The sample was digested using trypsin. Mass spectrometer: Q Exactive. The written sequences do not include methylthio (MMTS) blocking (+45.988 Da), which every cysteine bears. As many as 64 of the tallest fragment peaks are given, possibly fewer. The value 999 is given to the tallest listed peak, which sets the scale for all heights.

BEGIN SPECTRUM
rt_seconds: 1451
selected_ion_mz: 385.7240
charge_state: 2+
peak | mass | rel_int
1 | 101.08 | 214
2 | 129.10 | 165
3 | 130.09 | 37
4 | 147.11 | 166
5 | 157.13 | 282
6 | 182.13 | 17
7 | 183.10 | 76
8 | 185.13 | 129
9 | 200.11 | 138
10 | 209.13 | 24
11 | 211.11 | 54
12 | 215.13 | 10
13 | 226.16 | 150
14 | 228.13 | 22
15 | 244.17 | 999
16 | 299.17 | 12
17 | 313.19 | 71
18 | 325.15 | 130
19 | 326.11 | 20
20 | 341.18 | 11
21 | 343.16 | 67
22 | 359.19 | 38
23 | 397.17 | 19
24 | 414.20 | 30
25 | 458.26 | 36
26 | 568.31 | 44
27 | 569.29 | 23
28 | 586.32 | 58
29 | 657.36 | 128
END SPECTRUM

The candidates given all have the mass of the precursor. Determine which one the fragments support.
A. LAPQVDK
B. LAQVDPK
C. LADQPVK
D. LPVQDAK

B
Matched b and y ion counts: 4 for A, 8 for B, 4 for C and 2 for D.

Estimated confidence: secure
What each peak is:
- 129.10: y1-18
- 130.09: y1-17
- 147.11: y1
- 157.13: a2
- 185.13: b2
- 226.16: y2-18
- 244.17: y2
- 299.17: int(AQV)
- 313.19: b3
- 341.18: y3-18
- 343.16: int(QVD)
- 359.19: y3
- 414.20: int(AQVD)
- 458.26: y4
- 568.31: y5-18
- 569.29: y5-17
- 586.32: y5
- 657.36: y6